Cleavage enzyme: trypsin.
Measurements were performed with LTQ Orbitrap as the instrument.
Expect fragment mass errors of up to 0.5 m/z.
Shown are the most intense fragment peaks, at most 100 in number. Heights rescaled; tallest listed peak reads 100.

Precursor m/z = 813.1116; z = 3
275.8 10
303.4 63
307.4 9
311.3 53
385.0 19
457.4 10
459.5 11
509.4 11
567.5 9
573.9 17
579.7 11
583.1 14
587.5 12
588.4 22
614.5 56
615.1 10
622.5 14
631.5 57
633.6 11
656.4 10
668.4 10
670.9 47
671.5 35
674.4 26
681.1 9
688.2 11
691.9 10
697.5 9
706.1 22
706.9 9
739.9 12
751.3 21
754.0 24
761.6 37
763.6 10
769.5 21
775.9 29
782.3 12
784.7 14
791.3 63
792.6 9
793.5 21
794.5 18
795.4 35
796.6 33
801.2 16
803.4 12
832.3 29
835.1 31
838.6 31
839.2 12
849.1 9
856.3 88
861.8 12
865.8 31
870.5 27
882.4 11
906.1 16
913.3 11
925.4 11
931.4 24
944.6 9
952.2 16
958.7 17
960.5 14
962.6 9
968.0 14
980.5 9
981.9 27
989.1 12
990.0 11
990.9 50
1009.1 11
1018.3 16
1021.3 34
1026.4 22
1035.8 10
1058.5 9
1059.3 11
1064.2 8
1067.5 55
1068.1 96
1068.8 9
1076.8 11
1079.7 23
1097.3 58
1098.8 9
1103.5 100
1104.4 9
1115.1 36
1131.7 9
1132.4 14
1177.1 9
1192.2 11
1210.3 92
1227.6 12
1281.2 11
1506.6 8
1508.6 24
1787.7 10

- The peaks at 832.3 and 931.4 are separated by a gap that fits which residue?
  Peak-to-peak difference 99.1; matches valine (V), residue mass 99.1.

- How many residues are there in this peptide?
  Length: 28 residues.

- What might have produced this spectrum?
  GATGVAGLAASGLALPAQVASSQGVAGR
P(correct): 99%

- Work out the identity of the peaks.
  832.3 -> y9 | 931.4 -> y10 | 1059.3 -> y11 | 1227.6 -> y13 | 614.5 -> y13^2 | 670.9 -> y14^2 | 791.3 -> y17^2 | 835.1 -> y18^2 | 870.5 -> y19^2 | 906.1 -> y20^2 | 962.6 -> y21^2 | 990.9 -> y22^2 | 856.3 -> b11 | 913.3 -> b12 | 1097.3 -> b14 | 1506.6 -> b18 | 803.4 -> b19^2 | 839.2 -> b20^2 | 882.4 -> b21^2 | 1018.3 -> b24^2 | 1068.1 -> b25^2 | 1103.5 -> b26^2 | 751.3 -> b10-18 | 754.0 -> b18^2 or y16-18^2 | 1026.4 -> b13 or y23^2

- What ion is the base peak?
  At m/z 1103.5: b26^2, corresponding to the first 26 residues (GATGVAGLAASGLALPAQVASSQGVA), charge 2+.

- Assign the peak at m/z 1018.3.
  m/z 1018.3 is assigned as b24^2, that is, the first 24 residues (GATGVAGLAASGLALPAQVASSQG), charge 2+.

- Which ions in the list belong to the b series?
  b11, b12, b14, b18, b19, b20, b21, b24, b25 and b26.

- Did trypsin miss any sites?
  No site was missed.